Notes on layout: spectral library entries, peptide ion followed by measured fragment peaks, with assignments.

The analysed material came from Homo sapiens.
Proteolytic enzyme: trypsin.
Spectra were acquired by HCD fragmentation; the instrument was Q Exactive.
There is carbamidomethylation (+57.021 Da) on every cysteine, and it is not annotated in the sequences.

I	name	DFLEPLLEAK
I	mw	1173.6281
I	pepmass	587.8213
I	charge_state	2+
101.39 : 1
102.06 : 1 (immonium E)
120.08 : 12 (immonium F)
129.10 : 3 (y1-18)
130.06 : 2
130.09 : 1 (y1-17)
147.11 : 3 (y1)
175.09 : 5
183.15 : 5 (internal-PL-28)
190.09 : 2
199.18 : 1 (internal-LL-28)
200.14 : 1 (y2-18)
211.14 : 10 (internal-PL)
215.14 : 9 (internal-LE-28)
217.10 : 4
218.08 : 1
218.15 : 9 (y2)
227.17 : 1 (internal-LL)
233.16 : 3 (internal-FL-28)
235.11 : 100 (a2)
243.13 : 17 (internal-LE)
245.09 : 2 (b2-18)
261.16 : 2 (internal-FL)
263.10 : 69 (b2)
294.18 : 3
303.87 : 1
314.17 : 3 (internal-LEA)
322.17 : 1 (internal-LEP-18)
324.23 : 8 (internal-PLL)
329.18 : 7 (y3-18)
331.16 : 2
335.71 : 9 (y6^2)
340.19 : 3 (internal-LEP)
347.19 : 10 (y3)
356.22 : 2 (internal-LLE)
358.18 : 2 (b3-18)
376.19 : 12 (b3)
407.26 : 5
411.22 : 2
418.20 : 2
425.28 : 3
435.26 : 4
453.27 : 16 (internal-LEPL)
460.28 : 14 (y4)
496.31 : 2
505.23 : 2 (b4)
524.31 : 7 (internal-PLLEA)
542.32 : 1
564.30 : 3
566.35 : 2
573.36 : 5 (y5)
582.31 : 3
652.40 : 3 (y6-18)
653.35 : 2
670.41 : 93 (y6)
695.39 : 2
766.43 : 2
781.44 : 18 (y7-18)
799.45 : 24 (y7)
876.52 : 1
912.54 : 26 (y8)
Reliability: 99%

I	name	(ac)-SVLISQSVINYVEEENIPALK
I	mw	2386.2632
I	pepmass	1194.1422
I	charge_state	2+
129.10 : 4 (y1-18)
130.09 : 2 (y1-17)
138.05 : 1
147.11 : 5 (y1)
169.10 : 8 (internal-PA)
175.12 : 1
199.18 : 1
201.12 : 1 (a2)
204.09 : 3
209.01 : 2
211.11 : 16 (b2-18)
216.10 : 1 (internal-SQ)
229.12 : 19 (b2)
242.18 : 1 (y2-18)
260.20 : 9 (y2)
282.18 : 10 (internal-IPA)
303.13 : 1 (internal-SQS)
303.88 : 2
314.21 : 12 (a3)
329.18 : 1 (internal-ISQ)
331.23 : 3 (y3)
342.18 : 2
342.20 : 76 (b3)
384.19 : 1
395.26 : 1 (internal-IPAL)
398.20 : 1
410.27 : 3 (y4-18)
428.29 : 100 (y4)
455.29 : 49 (b4)
490.26 : 1 (internal-VINY)
497.27 : 1
502.18 : 1 (internal-EEEN)
515.28 : 2
524.31 : 7 (b5-18)
541.37 : 5 (y5)
542.28 : 1
542.32 : 14 (b5)
615.26 : 2
635.27 : 1
652.36 : 2 (b6-18)
655.41 : 6 (y6)
670.37 : 3 (b6)
739.40 : 15 (b7-18)
757.41 : 9 (b7)
764.31 : 1
780.43 : 5
784.45 : 7 (y7)
792.39 : 3
838.46 : 16 (b8-18)
861.32 : 1
877.39 : 4
913.50 : 7 (y8)
914.49 : 1
969.56 : 2 (b9)
974.41 : 2
991.43 : 13
1024.53 : 3 (y9-18)
1042.53 : 11 (y9)
1090.50 : 1
1104.52 : 6
1141.61 : 12 (y10)
1177.54 : 1
1203.59 : 1
1246.67 : 11 (b11)
1290.62 : 3
1304.67 : 9 (y11)
1392.63 : 1
1401.68 : 1 (y12-17)
1418.71 : 19 (y12)
1439.70 : 1
1531.80 : 20 (y13)
1542.76 : 2
1630.86 : 5 (y14)
1717.89 : 10 (y15)
1932.99 : 8 (y17)
Reliability: 99%

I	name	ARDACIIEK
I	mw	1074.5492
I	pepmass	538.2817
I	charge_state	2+
101.11 : 1 (immonium K)
102.06 : 10 (immonium E)
103.27 : 1
116.02 : 1
129.10 : 37 (y1-18)
130.09 : 30 (y1-17)
147.11 : 40 (y1)
209.21 : 1
211.12 : 6 (b2-17)
215.14 : 3 (internal-IE-28)
222.12 : 2
228.14 : 3 (b2)
240.13 : 14
241.12 : 2
243.13 : 3 (internal-IE)
246.16 : 3
256.13 : 3
258.13 : 1
258.14 : 46 (y2-18)
273.15 : 1
273.63 : 8
276.15 : 28 (y2)
287.61 : 1
287.62 : 14 (b5^2)
298.66 : 3
330.17 : 12
343.17 : 5 (b3)
344.16 : 6 (b6^2)
386.71 : 1
389.24 : 10 (y3)
400.71 : 1 (b7^2)
414.21 : 4 (b4)
431.23 : 2
483.23 : 9
492.77 : 1
502.32 : 1 (y4)
520.76 : 1
529.28 : 3 (p-18^2)
529.77 : 3 (p-18^2 13C)
546.25 : 2 (a5)
557.21 : 3 (b5-17)
574.24 : 55 (b5)
596.31 : 4
659.33 : 49 (a6)
670.30 : 3 (b6-17)
686.34 : 5
687.25 : 1
687.32 : 100 (b6)
733.39 : 3 (y6)
772.41 : 50 (a7)
800.41 : 62 (b7)
848.42 : 7 (y7)
885.46 : 3
901.45 : 26 (a8)
929.45 : 51 (b8)
946.47 : 3
947.46 : 8
Reliability: 99%

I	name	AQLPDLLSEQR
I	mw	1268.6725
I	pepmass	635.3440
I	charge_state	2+
102.06 : 7 (immonium E)
104.05 : 2
106.39 : 4
110.07 : 2
120.08 : 46
129.10 : 7
130.09 : 3
136.08 : 2
147.11 : 6
158.10 : 3
166.05 : 3
172.11 : 2 (a2)
175.12 : 4 (y1)
181.06 : 2
183.08 : 16 (b2-17)
185.09 : 1
186.09 : 3
199.07 : 4
200.10 : 74 (b2)
201.12 : 2
203.12 : 12
213.09 : 5
217.08 : 6
217.10 : 2
226.08 : 8
227.07 : 12
229.12 : 2
231.12 : 6
234.12 : 10
244.09 : 13
245.08 : 17
245.09 : 3
249.12 : 26
260.20 : 11
262.12 : 22
277.12 : 17
299.10 : 3
303.18 : 7 (y2)
313.19 : 8 (b3)
323.10 : 2
326.17 : 6 (internal-LPD)
328.13 : 4
329.11 : 3
338.10 : 3
341.11 : 5
342.09 : 2
346.14 : 2
347.12 : 2
356.11 : 6
359.12 : 17
373.15 : 3
373.28 : 4
374.12 : 3
374.14 : 3
374.28 : 4
375.20 : 12
376.21 : 16
391.16 : 8
392.14 : 12
407.12 : 4
411.26 : 2
425.13 : 3
432.22 : 2 (y3)
434.13 : 3
439.25 : 2 (internal-LPDL)
442.16 : 2
443.14 : 2
452.14 : 4
453.12 : 2
457.17 : 2
458.15 : 2
470.15 : 6
476.16 : 2
479.25 : 11 (y8^2)
488.16 : 4
489.29 : 2
506.19 : 7
519.25 : 11 (y4)
521.19 : 2
535.80 : 3 (y9^2)
536.18 : 2
571.21 : 2
572.20 : 2
590.21 : 3
599.21 : 2
617.22 : 21
618.37 : 6
632.33 : 9 (y5)
745.42 : 19 (y6)
763.43 : 2
809.44 : 2
810.44 : 3
860.44 : 11 (y7)
878.46 : 15
939.48 : 5 (y8-18)
957.50 : 100 (y8)
1007.50 : 5
1037.55 : 2
1038.55 : 5
1070.58 : 20 (y9)
Reliability: 99%

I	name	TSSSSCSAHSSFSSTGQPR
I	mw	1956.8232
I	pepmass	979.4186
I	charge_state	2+
107.38 : 2
108.82 : 12
108.83 : 3
108.88 : 7
110.07 : 3 (immonium H)
117.05 : 3
132.28 : 3
138.05 : 2
175.12 : 4 (y1)
189.09 : 2 (b2)
207.88 : 9
244.09 : 2
244.85 : 2
244.86 : 2
255.14 : 12 (y2-17)
272.17 : 23 (y2)
303.87 : 2
303.89 : 3
345.14 : 2 (b4-18)
396.15 : 2
400.23 : 3 (y3)
414.16 : 5
432.17 : 3 (b5-18)
457.25 : 9 (y4)
527.28 : 7
528.28 : 12
541.24 : 2
558.30 : 7 (y5)
574.19 : 2
586.77 : 2 (y11-18^2)
595.78 : 9 (y11^2)
645.33 : 12 (y6)
661.22 : 2
665.81 : 2 (y13-18^2)
674.82 : 2 (y13^2)
714.25 : 2
717.26 : 2
725.41 : 2
732.26 : 6
732.36 : 23 (y7)
740.28 : 2 (a8)
750.27 : 6 (b8-18)
754.83 : 11 (y14^2)
758.29 : 2
768.28 : 5 (b8)
781.90 : 18
798.34 : 14 (y15^2)
832.86 : 2 (y16-18^2)
839.28 : 3
841.86 : 16 (y16^2)
876.37 : 5 (y17-18^2)
877.34 : 15 (a9)
879.43 : 24 (y8)
885.37 : 26 (y17^2)
887.33 : 10 (b9-18)
904.40 : 17
905.33 : 29 (b9)
906.90 : 2
919.89 : 2 (y18-18^2)
928.89 : 8 (y18^2)
933.90 : 2
938.44 : 3
938.93 : 5
948.40 : 2
952.40 : 5
955.40 : 2
957.40 : 10
958.50 : 2
961.40 : 20
964.37 : 3 (a10)
966.46 : 46 (y9)
970.41 : 64 (p-18^2)
974.36 : 5 (b10-18)
992.37 : 18 (b10)
1035.48 : 5 (y10-18)
1036.47 : 2 (y10-17)
1053.37 : 9
1053.49 : 100 (y10)
1061.39 : 4 (b11-18)
1072.59 : 2
1079.40 : 7 (b11)
1138.61 : 2
1172.54 : 3 (y11-18)
1173.53 : 5 (y11-17)
1187.56 : 2
1190.55 : 82 (y11)
1190.71 : 3
1198.47 : 2
1208.46 : 3 (b12-18)
1226.47 : 6 (b12)
1232.54 : 2
1261.59 : 29 (y12)
1313.50 : 3 (b13)
1348.62 : 30 (y13)
1382.52 : 2 (b14-18)
1400.53 : 2 (b14)
1508.65 : 11 (y14)
1595.68 : 8 (y15)
1682.73 : 2
1686.66 : 14 (b17)
Reliability: 99%

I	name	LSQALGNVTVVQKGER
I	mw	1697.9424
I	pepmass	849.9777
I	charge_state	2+
101.07 : 15 (immonium Q)
101.83 : 2
129.10 : 3
131.85 : 4
144.41 : 2
172.11 : 2 (internal-QA-28)
173.13 : 2 (a2)
175.12 : 6 (y1)
183.11 : 2 (b2-18)
185.13 : 3 (internal-AL)
200.10 : 5 (internal-QA)
201.12 : 3 (b2)
212.62 : 2
216.10 : 5 (internal-SQ)
249.41 : 2
253.17 : 2
269.12 : 2
270.19 : 2
287.13 : 12 (y2-17)
297.12 : 3
298.21 : 2
303.87 : 2
304.16 : 2 (y2)
311.17 : 10 (b3-18)
313.19 : 3 (internal-QAL)
315.13 : 3
329.18 : 12 (b3)
355.20 : 2
361.18 : 11 (y3)
372.22 : 6 (a4)
382.21 : 7 (b4-18)
383.19 : 2 (b4-17)
400.22 : 31 (b4)
439.23 : 3
455.26 : 1
457.24 : 2
468.28 : 4
483.26 : 2
485.31 : 5 (a5)
489.28 : 7 (y4)
495.29 : 3 (b5-18)
500.28 : 2
513.30 : 6 (b5)
552.31 : 2 (b6-18)
565.32 : 1 (y10^2)
566.29 : 2
570.32 : 2 (b6)
591.32 : 2
593.83 : 6 (y11^2)
597.83 : 3
600.31 : 1 (y5-17)
617.34 : 13 (y5)
619.32 : 4
635.35 : 12
639.34 : 2
650.37 : 9 (y12^2)
663.35 : 15
667.34 : 3 (b7-17)
670.35 : 2
684.37 : 2 (b7)
685.89 : 9 (y13^2)
686.34 : 4
687.35 : 2
690.86 : 4
716.40 : 19 (y6)
732.89 : 2
733.35 : 1
740.91 : 5 (y14-18^2)
741.41 : 9 (y14-17^2)
749.92 : 7 (y14^2)
750.37 : 4
765.42 : 2 (b8-18)
766.41 : 3 (b8-17)
767.40 : 26
777.39 : 4
783.43 : 6 (b8)
784.92 : 2 (y15-17^2)
793.43 : 8 (y15^2)
805.38 : 10
815.47 : 14 (y7)
817.42 : 5
821.41 : 27
831.40 : 2
832.44 : 3
832.96 : 2
833.41 : 2
840.97 : 6 (p-18^2)
841.47 : 9 (p-17^2)
899.49 : 2 (y8-17)
916.52 : 56 (y8)
965.54 : 2 (b10-18)
1015.59 : 22 (y9)
1112.60 : 4 (y10-17)
1129.63 : 23 (y10)
1169.62 : 10 (y11-17)
1186.65 : 100 (y11)
1282.71 : 5 (y12-17)
1299.74 : 37 (y12)
1353.75 : 2 (y13-17)
1370.77 : 21 (y13)
Reliability: 99%